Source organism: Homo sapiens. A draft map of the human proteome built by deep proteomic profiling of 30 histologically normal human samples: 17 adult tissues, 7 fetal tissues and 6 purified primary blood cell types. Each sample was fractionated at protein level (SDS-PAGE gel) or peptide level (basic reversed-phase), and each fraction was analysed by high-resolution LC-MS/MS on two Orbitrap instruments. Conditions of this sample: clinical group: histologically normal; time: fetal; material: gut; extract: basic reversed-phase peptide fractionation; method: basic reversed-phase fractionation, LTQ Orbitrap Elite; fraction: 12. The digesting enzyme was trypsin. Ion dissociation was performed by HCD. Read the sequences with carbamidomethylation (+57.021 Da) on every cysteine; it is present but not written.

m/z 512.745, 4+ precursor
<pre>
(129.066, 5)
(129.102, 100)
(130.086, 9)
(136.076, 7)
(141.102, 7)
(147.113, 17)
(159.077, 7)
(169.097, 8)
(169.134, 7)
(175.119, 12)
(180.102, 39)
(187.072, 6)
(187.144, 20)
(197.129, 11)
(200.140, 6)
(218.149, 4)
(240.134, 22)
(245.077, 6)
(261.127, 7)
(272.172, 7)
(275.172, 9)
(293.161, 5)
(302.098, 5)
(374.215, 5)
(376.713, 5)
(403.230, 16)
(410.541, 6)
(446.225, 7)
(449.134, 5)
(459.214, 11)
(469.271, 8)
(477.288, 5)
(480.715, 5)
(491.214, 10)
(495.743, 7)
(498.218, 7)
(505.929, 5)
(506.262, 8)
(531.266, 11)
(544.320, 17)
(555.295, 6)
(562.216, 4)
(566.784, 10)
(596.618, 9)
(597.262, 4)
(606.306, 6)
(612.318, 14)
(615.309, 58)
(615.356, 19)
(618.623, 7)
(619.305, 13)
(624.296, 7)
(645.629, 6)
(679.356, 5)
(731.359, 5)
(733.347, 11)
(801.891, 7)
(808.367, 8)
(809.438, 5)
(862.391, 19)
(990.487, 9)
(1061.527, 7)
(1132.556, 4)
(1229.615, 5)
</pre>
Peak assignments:
129.10	y1-H2O
130.09	y1-NH3
147.11	y1
197.13	b2-CH4SO
200.14	y2-H2O
218.15	y2
240.13	internal PAA
261.13	b2
275.17	y3
302.10	internal GED
403.23	y5
410.54	y13^3+
449.13	internal M[Oxidation]GED
495.74	y10^2+
498.22	b5-CH4SO
531.27	y11^2+
562.22	b5
566.78	y12^2+
596.62	y18^3+
606.31	y13-H2O^2+
615.31	y13^2+
619.31	y7
645.63	y19^3+
679.36	y14^2+
733.35	y8
862.39	y9
990.49	y10
1061.53	y11
1132.56	y12
1229.62	y13
Putative peptide: LM[Oxidation]GEDEKPAAKENSEGAGAK [very high, 99%]
PTMs: oxidation on M2 | Molecular formula: C83H138N24O34S | Explained intensity: 58% | Cleavages seen: 15 of 19 | Protein match: Prefoldin subunit 2 (PFDN2, Q9UHV9) | Protein positions: 126-145 | Taxon: Homo sapiens | Measured neutral mass: 2046.951 Da | Order not shown by the fragments: G3-D5, S14-E15, G16-A17